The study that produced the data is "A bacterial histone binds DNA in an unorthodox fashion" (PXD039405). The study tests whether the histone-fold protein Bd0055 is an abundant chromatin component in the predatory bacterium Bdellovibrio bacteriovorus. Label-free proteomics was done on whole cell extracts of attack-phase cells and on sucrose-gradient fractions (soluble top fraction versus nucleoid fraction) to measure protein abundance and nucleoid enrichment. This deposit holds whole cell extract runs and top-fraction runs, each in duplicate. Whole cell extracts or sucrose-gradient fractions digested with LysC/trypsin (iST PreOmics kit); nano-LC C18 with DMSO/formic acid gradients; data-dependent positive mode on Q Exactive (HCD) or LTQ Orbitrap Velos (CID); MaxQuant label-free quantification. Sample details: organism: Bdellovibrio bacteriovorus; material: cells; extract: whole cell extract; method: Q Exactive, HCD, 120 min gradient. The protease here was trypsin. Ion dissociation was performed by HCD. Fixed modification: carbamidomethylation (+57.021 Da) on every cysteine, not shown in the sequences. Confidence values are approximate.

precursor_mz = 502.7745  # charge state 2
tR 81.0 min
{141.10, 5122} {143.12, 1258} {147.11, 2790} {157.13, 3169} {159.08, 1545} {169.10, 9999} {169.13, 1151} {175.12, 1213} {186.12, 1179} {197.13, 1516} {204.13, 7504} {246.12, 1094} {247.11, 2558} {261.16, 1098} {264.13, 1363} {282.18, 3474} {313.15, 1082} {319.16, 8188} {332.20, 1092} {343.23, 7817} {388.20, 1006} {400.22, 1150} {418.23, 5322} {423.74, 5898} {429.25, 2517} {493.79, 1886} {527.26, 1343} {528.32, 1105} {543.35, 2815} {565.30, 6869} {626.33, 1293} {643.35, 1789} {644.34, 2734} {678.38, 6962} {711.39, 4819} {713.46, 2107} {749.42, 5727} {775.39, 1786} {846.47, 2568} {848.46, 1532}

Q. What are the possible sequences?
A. GTPAIFVN(+0.98)GK (99%)

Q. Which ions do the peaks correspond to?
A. 147.11: y1, 204.13: y2, 319.16: y3, 418.23: y4, 565.30: y5, 678.38: y6, 749.42: y7, 846.47: y8, 423.74: y8++, 159.08: b2, 186.12: y2-H2O, 400.22: y4-H2O, 141.10: internal-PA-CO, 169.10: internal-PA, 261.16: internal-IF, 282.18: internal-PAI, 332.20: internal-AIF, 429.25: internal-PAIF, 528.32: internal-PAIFV

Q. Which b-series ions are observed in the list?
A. b2.

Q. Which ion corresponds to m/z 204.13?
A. m/z 204.13 is labelled y2, which refers to the last 2 residues (GK), charge 1+.

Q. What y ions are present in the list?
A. y1, y2, y3, y4, y5, y6, y7 and y8.